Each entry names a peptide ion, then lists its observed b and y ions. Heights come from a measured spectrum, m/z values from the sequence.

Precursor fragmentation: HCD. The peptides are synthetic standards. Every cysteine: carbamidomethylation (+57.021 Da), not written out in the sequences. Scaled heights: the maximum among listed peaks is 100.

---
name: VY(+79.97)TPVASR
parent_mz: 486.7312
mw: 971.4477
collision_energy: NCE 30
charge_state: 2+
mz: [175.12, 262.15, 265.16, 315.68, 333.19, 343.11, 432.26, 444.15, 529.31, 541.21, 630.36, 873.39]
h: [5, 5, 8, 3, 18, 71, 9, 24, 100, 1, 67, 37]
label: ["y1", "y2", "y5++", "y6++", "y3", "b2", "y4", "b3", "y5", "b4", "y6", "y7"]

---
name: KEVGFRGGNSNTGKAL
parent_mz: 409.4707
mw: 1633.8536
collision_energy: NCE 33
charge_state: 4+
mz: [132.10, 203.14, 245.16, 258.14, 331.23, 357.21, 359.21, 387.72, 388.26, 414.23, 416.23, 473.25, 489.30, 516.76, 561.30, 573.79, 652.82, 689.37]
h: [47, 18, 12, 12, 24, 15, 12, 6, 79, 38, 44, 100, 35, 41, 9, 18, 3, 12]
label: ["y1", "y2", "y5++", "b2", "y3", "b3", "b6++", "b7++", "y4", "b4", "b8++", "b9++", "y5", "b10++", "b5", "b11++", "b13++", "y14++"]

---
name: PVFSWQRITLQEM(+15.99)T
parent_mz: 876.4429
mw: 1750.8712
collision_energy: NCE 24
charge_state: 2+
mz: [197.13, 267.10, 344.20, 396.14, 431.23, 507.78, 524.20, 558.30, 614.85, 617.31, 637.29, 678.87, 704.85, 738.33, 743.40, 745.37, 778.38, 816.91, 851.42, 901.47, 1007.52, 1014.55, 1115.60, 1135.58, 1228.68, 1321.66, 1356.74, 1408.69, 1485.78, 1555.76, 1654.83]
h: [86, 79, 41, 73, 25, 2, 65, 7, 5, 9, 44, 35, 2, 31, 92, 12, 14, 97, 10, 28, 24, 62, 67, 29, 100, 22, 91, 31, 42, 34, 2]
label: ["b2", "y2", "b3", "y3", "b4", "b8++", "y4", "b9++", "b10++", "b5", "y5", "b11++", "y11++", "y6", "b12++", "b6", "y12++", "b13++", "y7", "b7", "y8", "b8", "b9", "y9", "b10", "y10", "b11", "y11", "b12", "y12", "y13"]